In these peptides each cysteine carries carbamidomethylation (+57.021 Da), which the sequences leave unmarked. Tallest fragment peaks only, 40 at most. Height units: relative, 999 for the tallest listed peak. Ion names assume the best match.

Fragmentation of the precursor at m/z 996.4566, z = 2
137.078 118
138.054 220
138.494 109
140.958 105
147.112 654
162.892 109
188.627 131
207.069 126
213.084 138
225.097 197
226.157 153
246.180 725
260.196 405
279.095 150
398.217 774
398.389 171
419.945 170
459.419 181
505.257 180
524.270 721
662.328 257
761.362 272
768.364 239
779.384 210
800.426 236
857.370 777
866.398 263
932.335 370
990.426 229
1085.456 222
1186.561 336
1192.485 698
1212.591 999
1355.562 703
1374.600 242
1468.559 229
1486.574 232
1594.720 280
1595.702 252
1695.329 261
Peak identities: y1 +K = 147.112 | y2 +V = 246.180 | y4 +YD = 524.270 | y6 +YI = 800.426 | b3 +FLH = 398.217 | b6 +SFE = 761.362 | b8 +DN = 990.426 | b10 +SD = 1192.485 | b11 +Y = 1355.562 | y14-H2O^2 = 857.370 | internal HS = 225.097 | internal DY = 279.095
Candidate: FLHSFEDNSDYIYDVK, probability 99%
Formula: C92H126N20O30; Precursor mass error: +1.9 ppm; Matched intensity: 48%; Bonds covered: 8 of 15; Precursor neutral mass: 1990.899 Da; Residues whose order the peaks leave open: F1-H3, S4-E6, D7-N8, S9-D10, Y13-D14

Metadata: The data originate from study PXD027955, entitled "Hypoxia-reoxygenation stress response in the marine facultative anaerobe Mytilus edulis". Source organism: Mytilus edulis. Sample details: material: digestive gland mitochondria; extract: phosphoprotein enrichment; treatment: hypoxia-reoxygenation (10 min anoxia, 15 min reoxygenation). The digest was prepared with trypsin. Spectra from Q Exactive.